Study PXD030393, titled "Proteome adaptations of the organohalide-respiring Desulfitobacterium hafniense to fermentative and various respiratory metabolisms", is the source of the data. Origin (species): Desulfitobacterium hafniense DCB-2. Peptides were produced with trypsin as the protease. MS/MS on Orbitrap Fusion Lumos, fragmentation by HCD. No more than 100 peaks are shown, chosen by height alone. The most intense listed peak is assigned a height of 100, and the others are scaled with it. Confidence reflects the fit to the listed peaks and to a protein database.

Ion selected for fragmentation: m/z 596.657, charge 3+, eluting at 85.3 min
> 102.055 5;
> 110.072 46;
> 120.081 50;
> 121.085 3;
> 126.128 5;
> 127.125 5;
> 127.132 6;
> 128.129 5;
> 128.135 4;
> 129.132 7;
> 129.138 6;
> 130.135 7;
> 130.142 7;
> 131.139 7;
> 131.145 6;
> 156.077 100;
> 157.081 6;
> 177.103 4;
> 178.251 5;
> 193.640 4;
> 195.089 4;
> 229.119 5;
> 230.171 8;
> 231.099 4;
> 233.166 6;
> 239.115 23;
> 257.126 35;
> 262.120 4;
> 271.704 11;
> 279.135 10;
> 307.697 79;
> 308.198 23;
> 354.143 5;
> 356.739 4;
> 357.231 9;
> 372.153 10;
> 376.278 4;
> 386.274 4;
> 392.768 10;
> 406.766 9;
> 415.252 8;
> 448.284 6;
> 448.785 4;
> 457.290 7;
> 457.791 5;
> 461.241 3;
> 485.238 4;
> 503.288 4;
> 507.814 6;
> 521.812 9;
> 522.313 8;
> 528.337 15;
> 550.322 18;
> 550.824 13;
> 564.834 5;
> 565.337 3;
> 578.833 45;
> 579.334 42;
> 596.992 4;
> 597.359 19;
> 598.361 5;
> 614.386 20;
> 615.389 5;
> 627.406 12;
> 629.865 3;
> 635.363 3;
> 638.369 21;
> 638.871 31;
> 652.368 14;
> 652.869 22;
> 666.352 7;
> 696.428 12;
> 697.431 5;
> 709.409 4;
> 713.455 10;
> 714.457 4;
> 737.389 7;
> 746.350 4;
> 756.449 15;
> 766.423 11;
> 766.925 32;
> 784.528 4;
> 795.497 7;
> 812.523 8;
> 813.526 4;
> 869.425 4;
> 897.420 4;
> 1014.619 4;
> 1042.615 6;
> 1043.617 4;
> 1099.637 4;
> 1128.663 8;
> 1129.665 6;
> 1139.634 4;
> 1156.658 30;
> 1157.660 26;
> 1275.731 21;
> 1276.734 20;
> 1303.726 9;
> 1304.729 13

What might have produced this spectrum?
[+229.1629]-RLDVVTEGGFIDTH
Confidence: 99%

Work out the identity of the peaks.
156.077 y1, 307.697 b3++, 120.081 imm(F), 110.072 imm(H), 578.833 b9++, 579.334 b9++ isotope, 257.126 y2, 1156.658 b9, 1157.660 b9 isotope, 308.198 b3++ isotope, 239.115 y2-H2O, 652.869 b10++ isotope, 1275.731 a10, 1276.734 a10 isotope, 614.386 b3, 550.322 b8++, 652.368 b10++, 550.824 b8++ isotope, 1304.729 b10 isotope, 696.428 b4-NH3, 766.423 b12++, 372.153 y3, 713.455 b4, 357.231 b4++, 406.766 b5++, 521.812 b7++, 1303.726 b10, 230.171 intact tag, 1128.663 a9, 522.313 b7++ isotope, 812.523 b5, 129.132 reporter ion, 131.139 reporter ion, 130.135 reporter ion, 457.290 b6++, 130.142 reporter ion, 795.497 b5-NH3, 131.145 reporter ion, 448.284 b6-H2O++, 129.138 reporter ion, 127.132 reporter ion, 1042.615 b7, 157.081 y1 isotope, 1129.665 a9 isotope, 615.389 b3 isotope, 126.128 reporter ion, 128.129 reporter ion, 697.431 b4-NH3 isotope, 229.119 internal-LD, 354.143 y3-H2O, 127.125 reporter ion, 457.791 b6++ isotope, 102.055 imm(E), 1099.637 b8, 1014.619 a7, 1043.617 b7 isotope, 128.135 reporter ion, 784.528 a5, 813.526 b5 isotope, 746.350 y7, 485.238 y4, 448.785 b6-H2O++ isotope, 714.457 b4 isotope, 262.120 internal-GGF, 231.099 internal-TE, 193.640 b1++, 386.274 b1, 1139.634 b9-NH3, 121.085 imm(F) isotope

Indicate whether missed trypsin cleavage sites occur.
1, on the C-terminal side of R1.